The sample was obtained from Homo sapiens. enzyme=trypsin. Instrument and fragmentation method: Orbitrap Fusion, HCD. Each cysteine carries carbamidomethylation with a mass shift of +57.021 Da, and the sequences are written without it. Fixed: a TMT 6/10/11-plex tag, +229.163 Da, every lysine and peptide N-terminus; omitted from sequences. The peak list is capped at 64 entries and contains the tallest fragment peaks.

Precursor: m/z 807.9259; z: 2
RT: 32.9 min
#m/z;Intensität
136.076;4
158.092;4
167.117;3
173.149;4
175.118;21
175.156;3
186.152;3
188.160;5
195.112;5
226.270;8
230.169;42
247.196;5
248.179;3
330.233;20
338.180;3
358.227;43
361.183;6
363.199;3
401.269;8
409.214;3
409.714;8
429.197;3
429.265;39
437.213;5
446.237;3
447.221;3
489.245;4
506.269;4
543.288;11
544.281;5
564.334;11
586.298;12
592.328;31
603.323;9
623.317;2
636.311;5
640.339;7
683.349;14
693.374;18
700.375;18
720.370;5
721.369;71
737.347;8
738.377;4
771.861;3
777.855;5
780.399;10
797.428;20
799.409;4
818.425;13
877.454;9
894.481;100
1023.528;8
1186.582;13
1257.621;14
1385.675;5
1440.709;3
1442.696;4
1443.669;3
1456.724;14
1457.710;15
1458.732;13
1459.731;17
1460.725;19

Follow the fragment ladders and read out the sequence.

Precursor (2+) at m/z 807.9259: neutral mass 1613.837 Da.

y series | from C-terminus | start H2O + H+ (19.018):
y1 175.118: +156.100 = R
y2 338.180: +163.062 = Y
y3 409.214: +71.034 = A
y4 506.269: +97.055 = P
y5 603.323: +97.054 = P
y6 700.375: +97.052 = P
y7 797.428: +97.053 = P
y8 894.481: +97.053 = P
y9 1023.528: +129.047 = E
y10 1186.582: +163.054 = Y
y11 1257.621: +71.039 = A
What remains between the final y ion and the whole peptide (MH+)? 357.22 = Q with the terminal +229.16

The b ions, taken from the N-terminus, build up from a proton (1.007):
b1 358.227: +357.220 = Q with the terminal +229.16
b2 429.265: +71.038 = A
b3 592.328: +163.063 = Y
b4 721.369: +129.041 = E
b5 818.425: +97.056 = P

The peptide QAYEPPPPPAYR is the match, with a theoretical mass of 1613.840 Da.

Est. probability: 0.99
Fragment matches: [(175.12, "y1"), (338.18, "y2"), (409.21, "y3"), (506.27, "y4"), (603.32, "y5"), (700.38, "y6"), (797.43, "y7"), (894.48, "y8"), (1023.53, "y9"), (1186.58, "y10"), (1257.62, "y11"), (358.23, "b1"), (429.27, "b2"), (592.33, "b3"), (721.37, "b4"), (818.43, "b5"), (158.09, "y1-NH3"), (489.25, "y4-NH3"), (586.30, "y5-NH3"), (683.35, "y6-NH3"), (780.40, "y7-NH3"), (877.45, "y8-NH3"), (330.23, "a1"), (401.27, "a2"), (564.33, "a3"), (693.37, "a4"), (799.41, "precursor-NH3^2+"), (167.12, "internal-PP-CO"), (195.11, "internal-PP"), (363.20, "internal-PPPA"), (623.32, "internal-PPPPAY"), (136.08, "immonium Y"), (230.17, "whole tag")]